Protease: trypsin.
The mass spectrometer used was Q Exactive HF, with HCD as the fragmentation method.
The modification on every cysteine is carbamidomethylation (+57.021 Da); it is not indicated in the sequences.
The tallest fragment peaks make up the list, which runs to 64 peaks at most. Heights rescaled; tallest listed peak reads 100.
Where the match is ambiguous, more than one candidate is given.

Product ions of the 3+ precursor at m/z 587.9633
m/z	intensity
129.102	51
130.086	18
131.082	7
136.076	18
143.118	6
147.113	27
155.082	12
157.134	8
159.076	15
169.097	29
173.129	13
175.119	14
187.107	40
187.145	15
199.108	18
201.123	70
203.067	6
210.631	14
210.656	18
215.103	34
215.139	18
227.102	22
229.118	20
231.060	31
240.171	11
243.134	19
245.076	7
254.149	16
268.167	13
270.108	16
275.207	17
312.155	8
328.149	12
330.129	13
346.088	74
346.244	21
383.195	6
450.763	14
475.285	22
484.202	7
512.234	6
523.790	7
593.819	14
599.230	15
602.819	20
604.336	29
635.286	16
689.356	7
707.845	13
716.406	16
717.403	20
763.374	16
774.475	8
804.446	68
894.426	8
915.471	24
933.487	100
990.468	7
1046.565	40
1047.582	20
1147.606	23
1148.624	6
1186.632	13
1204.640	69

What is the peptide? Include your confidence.
#1 VDDDLGTIESLEEAKK (almost certain)

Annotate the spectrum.
129.102 (y1-H2O); 130.086 (y1-NH3); 131.082 (int GT-CO); 147.113 (y1); 159.076 (int GT); 173.129 (int SL-CO); 187.107 (a2); 187.145 (int TI-CO); 201.123 (int SL); 203.067 (int DD-CO); 215.103 (b2); 215.139 (int TI); 229.118 (int DL); 231.060 (int DD); 243.134 (int IE); 275.207 (y2); 330.129 (b3); 346.088 (int DDD); 346.244 (y3); 475.285 (y4); 523.790 (y9 2+); 593.819 (y11-H2O 2+); 602.819 (y11 2+); 804.446 (y7); 915.471 (y8-H2O); 933.487 (y8); 1046.565 (y9); 1186.632 (y11-H2O); 1204.640 (y11)

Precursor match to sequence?
m/z (calc) = 587.9633; error = 0.0 ppm.

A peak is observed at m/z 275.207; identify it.
m/z 275.207 = y2; the last 2 residues (KK), charge 1+.

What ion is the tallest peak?
Assignment for m/z 933.487: y8, i.e. the last 8 residues (ESLEEAKK), charge 1+.

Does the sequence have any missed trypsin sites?
The missed-cleavage count is 1, with no cut after K15.